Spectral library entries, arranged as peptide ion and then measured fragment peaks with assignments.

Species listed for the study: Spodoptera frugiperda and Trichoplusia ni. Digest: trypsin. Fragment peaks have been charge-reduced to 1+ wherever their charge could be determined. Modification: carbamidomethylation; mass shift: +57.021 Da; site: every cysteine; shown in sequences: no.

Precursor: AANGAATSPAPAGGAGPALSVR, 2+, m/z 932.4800
115.087 18 a2
129.102 17
141.102 22 int PA-CO
143.081 23 b2
155.081 17 int GP
169.097 60 int PA
172.072 28 int NG
175.119 79 y1
200.103 29 int GAA
226.119 29 int PAG
242.113 22
243.109 92 int ANG
269.125 51
274.188 19 y2
283.140 35 int PAGG
297.120 115 b4-NH3
313.151 18
314.145 90 b4
323.135 39
340.161 121
354.177 23 int PAGGA
357.189 34 a5
361.219 59 y3
368.156 148 b5-NH3
380.156 18
383.167 18
385.184 59 b5
394.172 26
411.199 43 int PAGGAG
437.176 21
439.194 55 b6-NH3
441.208 19
451.193 44
456.217 20 b6
467.190 23
468.217 18
469.204 24
474.305 20 y4
522.224 25
537.242 18
538.221 29
539.262 26 b7-H2O
540.240 22 b7-NH3
563.329 18
591.250 23
608.281 20
609.266 38
626.291 26 b8-H2O
642.392 27 y6
699.414 67 y7
770.448 23 y8
827.471 29 y9
834.447 41
884.495 103 y10
955.533 23 y11
1035.563 23 y12-NH3
1052.584 553 y12
1123.619 78 y13
1203.645 22 y14-NH3
1220.674 999 y14
1289.685 18 y15-H2O
1307.707 350 y15
1408.752 251 y16
1479.792 160 y17
Match confidence: probable, 90%

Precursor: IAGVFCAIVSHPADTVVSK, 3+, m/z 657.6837
110.072 252 immonium H
120.081 693 immonium F
129.102 898 y1-H2O
130.086 283 y1-NH3
136.076 549
147.113 487 y1
157.134 671 a2
165.102 176
166.086 373
175.119 213
183.149 268
185.129 627 b2
185.165 921
187.144 464
199.181 596
201.124 123
211.144 133
212.103 165
213.160 380
215.139 358
226.119 145
227.176 225
228.134 155 int AGV
232.075 136
233.165 161
234.145 376 y2
242.150 563 b3
247.112 131
249.160 472
277.155 242
288.135 136
296.197 283
308.107 156
313.223 212
314.206 332
325.188 110
333.213 179 y3
345.159 172 int CAI
379.143 242 int FCA
438.271 167
533.331 104 y5
617.344 386
640.344 169
676.404 106
745.402 999
807.403 101 y15-NH3++
816.445 577 y8
856.516 240
858.489 320
927.424 140
953.500 140 y9
959.534 424
976.507 163
1016.544 130
1040.531 437 y10
1087.588 377
1139.605 296 y11
1151.598 105
1252.694 155 y12
1297.720 824
1323.730 193 y13
1380.760 122
1444.758 113
1483.755 139 y14
Match confidence: secure, 99%